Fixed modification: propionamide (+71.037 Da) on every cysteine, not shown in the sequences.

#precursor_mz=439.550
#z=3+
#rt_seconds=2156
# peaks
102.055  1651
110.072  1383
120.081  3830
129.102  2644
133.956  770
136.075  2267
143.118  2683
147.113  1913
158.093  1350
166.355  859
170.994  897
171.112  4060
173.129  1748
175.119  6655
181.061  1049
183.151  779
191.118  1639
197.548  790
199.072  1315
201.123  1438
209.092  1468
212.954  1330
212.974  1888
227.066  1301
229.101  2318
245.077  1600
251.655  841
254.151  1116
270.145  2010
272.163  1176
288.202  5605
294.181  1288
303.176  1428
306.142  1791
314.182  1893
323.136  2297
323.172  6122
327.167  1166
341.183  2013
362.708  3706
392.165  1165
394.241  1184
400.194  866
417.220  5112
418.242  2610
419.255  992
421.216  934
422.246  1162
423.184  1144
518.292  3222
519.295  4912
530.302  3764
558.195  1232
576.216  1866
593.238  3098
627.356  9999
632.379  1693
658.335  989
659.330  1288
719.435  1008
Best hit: PMYSNPPINGAR
Chance of being right: 99%
Modified residues: none; Elemental formula: C57H89N17O17S; Calculated monoisotopic mass: 1315.6343 Da; Bond coverage: 8 of 11; Species: Bos taurus
Interpreted peaks: y6 = 627.36, y1 = 175.12, y4 = 417.22, y5 = 530.30, y7++ = 362.71, b5 = 593.24, b2 = 229.10, imm Y = 136.08, y6++ = 314.18, b5-NH3 = 576.22, y3 = 303.18, y1-NH3 = 158.09, b3 = 392.17, y4-NH3 = 400.19

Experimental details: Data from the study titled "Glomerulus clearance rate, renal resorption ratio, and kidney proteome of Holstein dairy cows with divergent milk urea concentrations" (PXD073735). Biological source: Bos taurus. Recorded for this sample: strain: German Holstein; material: kidney cortex and medulla; medium: total mixed ration, 15% crude protein. Proteins were cut into peptides with trypsin. Which instrument? Q Exactive HF.